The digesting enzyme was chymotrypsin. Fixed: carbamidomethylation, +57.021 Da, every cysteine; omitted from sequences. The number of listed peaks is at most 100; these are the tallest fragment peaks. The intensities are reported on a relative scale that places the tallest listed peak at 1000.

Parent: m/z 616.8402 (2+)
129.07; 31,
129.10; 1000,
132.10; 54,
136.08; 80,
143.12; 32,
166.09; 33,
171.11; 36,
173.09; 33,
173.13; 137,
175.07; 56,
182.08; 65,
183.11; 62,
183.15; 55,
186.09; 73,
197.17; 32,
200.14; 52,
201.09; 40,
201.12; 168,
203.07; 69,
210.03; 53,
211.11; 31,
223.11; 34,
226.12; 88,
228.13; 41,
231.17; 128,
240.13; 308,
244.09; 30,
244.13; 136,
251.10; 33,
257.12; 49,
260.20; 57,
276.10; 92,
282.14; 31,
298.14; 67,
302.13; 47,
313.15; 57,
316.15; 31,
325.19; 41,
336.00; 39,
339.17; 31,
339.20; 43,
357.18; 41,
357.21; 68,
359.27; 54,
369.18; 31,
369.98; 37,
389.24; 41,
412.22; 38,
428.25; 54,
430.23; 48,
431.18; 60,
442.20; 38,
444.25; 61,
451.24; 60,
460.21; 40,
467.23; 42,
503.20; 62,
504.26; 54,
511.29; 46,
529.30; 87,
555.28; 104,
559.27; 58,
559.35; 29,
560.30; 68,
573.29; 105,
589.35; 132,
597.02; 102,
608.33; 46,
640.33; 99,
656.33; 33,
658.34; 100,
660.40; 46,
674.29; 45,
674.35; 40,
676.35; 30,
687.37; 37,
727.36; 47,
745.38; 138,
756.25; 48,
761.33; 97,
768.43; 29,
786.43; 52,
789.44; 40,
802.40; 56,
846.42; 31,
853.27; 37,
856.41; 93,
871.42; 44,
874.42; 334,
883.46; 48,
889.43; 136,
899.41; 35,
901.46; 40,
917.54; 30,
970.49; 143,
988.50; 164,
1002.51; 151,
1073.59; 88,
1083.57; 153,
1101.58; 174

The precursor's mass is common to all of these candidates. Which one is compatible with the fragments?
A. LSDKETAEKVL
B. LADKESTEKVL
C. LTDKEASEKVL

Option A. Matched fragment ions of the b and y series: 17 for A, 10 for B and 9 for C.

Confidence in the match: 0.99
Assigned peaks: 132.10 = y1 | 173.13 = a2 | 183.11 = b2-18 | 201.12 = b2 | 231.17 = y2 | 298.14 = b3-18 | 302.13 = int(ETA) | 316.15 = b3 | 339.20 = int(EKV-18) | 357.21 = int(EKV) | 359.27 = y3 | 428.25 = int(AEKV) | 430.23 = int(KETA) | 431.18 = int(ETAE) | 444.25 = b4 | 460.21 = int(SDKE) | 555.28 = b5-18 | 559.35 = y5 | 560.30 = y10^2+ | 573.29 = b5 | 608.33 = parent-17^2+ | 656.33 = b6-18 | 660.40 = y6 | 674.35 = b6 | 727.36 = b7-18 | 745.38 = b7 | 789.44 = y7 | 846.42 = a8 | 856.41 = b8-18 | 874.42 = b8 | 917.54 = y8 | 1002.51 = b9 | 1073.59 = a10 | 1083.57 = b10-18 | 1101.58 = b10